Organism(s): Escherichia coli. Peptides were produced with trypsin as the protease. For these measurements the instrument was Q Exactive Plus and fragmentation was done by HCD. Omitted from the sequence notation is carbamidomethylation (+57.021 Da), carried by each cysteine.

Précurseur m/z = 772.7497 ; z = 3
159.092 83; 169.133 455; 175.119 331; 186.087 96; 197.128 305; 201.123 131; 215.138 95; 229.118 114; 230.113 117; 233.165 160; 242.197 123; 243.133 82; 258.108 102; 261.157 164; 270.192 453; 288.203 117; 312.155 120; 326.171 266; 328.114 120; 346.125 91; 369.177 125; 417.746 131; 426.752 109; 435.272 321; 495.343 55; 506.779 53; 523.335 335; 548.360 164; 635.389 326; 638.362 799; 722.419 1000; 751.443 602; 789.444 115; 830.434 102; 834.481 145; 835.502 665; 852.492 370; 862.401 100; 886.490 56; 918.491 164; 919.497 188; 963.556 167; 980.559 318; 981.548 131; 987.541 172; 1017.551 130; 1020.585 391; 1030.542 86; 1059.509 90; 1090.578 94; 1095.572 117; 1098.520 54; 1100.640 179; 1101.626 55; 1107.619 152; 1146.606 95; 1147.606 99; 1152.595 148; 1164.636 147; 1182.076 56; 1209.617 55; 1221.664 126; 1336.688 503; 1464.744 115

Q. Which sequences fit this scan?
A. RLPGVDITQN(+0.98)GGSGQLSSIFIR (confidence 0.99)

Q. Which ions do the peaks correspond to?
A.
mz,ion
175.119,y1
288.203,y2
435.272,y3
548.360,y4
635.389,y5
722.419,y6
835.502,y7
963.556,y8
1020.585,y9
1107.619,y10
1164.636,y11
1221.664,y12
1336.688,y13
1464.744,y14
270.192,b2
523.335,b5
638.362,b6
751.443,b7
852.492,b8
426.752,b8^2
980.559,b9
1095.572,b10
1152.595,b11
1209.617,b12
1090.578,y10-17
1147.606,y11-17
834.481,b8-18
417.746,b8-18^2
242.197,a2
495.343,a5
186.087,internal-GQ
197.128,internal-IT-18
201.123,internal-LS
215.138,internal-IT
229.118,internal-DI
230.113,internal-TQ
233.165,internal-IF-28
261.157,internal-IF
369.177,internal-PGVD

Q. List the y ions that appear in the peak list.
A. y1, y2, y3, y4, y5, y6, y7, y8, y9, y10, y11, y12, y13 and y14.

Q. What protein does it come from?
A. Vitamin B12 transporter BtuB (btuB, Q8X714), residues 68 to 89.